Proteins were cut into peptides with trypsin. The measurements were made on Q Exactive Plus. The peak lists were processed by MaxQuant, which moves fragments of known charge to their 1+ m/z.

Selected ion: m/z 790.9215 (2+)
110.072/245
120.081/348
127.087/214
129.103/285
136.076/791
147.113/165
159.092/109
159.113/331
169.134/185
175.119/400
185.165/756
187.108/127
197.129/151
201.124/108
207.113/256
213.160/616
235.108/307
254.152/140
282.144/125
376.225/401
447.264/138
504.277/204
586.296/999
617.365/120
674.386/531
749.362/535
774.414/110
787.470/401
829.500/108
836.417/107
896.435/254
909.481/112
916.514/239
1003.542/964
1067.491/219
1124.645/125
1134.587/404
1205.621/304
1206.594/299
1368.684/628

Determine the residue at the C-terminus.
Lysine, written K.

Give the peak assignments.
147.113 y1 +K; 504.277 y5; 617.365 y6 +L; 674.386 y7 +G; 787.470 y8 +L; 916.514 y9 +E; 1003.542 y10 +S; 1134.587 y11 +M; 1205.621 y12 +A; 1368.684 y13 +Y; 213.160 b2 +IV; 376.225 b3 +Y; 447.264 b4 +A; 129.103 y1-H2O; 201.124 y2-NH3; 185.165 a2; 207.113 internal-YA-CO; 235.108 internal-YA; 136.076 immonium Y

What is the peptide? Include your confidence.
IVYAMSELGLNATAK (99%)

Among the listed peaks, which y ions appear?
y1, y5, y6, y7, y8, y9, y10, y11, y12 and y13.